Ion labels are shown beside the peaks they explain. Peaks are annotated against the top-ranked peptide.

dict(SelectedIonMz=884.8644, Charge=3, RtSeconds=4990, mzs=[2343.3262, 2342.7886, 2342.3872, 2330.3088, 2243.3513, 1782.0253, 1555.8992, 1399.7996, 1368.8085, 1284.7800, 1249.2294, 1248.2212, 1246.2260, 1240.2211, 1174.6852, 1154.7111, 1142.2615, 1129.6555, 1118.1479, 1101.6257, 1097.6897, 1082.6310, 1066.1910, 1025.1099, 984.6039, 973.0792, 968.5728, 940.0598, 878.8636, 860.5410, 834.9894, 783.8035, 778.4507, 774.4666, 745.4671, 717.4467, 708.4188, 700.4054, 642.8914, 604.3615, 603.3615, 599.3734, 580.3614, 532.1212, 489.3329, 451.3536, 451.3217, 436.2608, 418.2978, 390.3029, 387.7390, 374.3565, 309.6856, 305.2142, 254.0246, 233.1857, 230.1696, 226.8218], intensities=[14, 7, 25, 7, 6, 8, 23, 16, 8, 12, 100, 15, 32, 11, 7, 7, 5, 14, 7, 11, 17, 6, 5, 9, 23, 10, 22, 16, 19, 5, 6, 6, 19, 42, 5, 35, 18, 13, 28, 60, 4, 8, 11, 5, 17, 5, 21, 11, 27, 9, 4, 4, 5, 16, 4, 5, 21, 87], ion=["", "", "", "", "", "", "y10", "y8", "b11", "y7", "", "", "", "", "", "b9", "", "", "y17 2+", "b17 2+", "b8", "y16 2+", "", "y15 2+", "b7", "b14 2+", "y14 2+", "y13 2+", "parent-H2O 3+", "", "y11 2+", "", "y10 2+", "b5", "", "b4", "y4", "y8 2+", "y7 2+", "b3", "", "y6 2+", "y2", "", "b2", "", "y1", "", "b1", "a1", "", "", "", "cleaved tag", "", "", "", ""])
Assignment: [+304.2071]-LADLGPLIGVDSGK[+304.2071]GAEK[+304.2071] (0.99)
Modified residues: a TMTpro tag on the N-terminus, a TMTpro tag on K14 and a TMTpro tag on K18
Elemental formula: C100[13C]21H205N23[15N]6O35
Calculated monoisotopic mass: 2651.5680 Da
Mass error: +1.3 ppm
Share of listed intensity explained: 56%
Neutral mass: 2651.571 Da

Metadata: Cleaved with trypsin. The spectra were recorded on Orbitrap Fusion Lumos.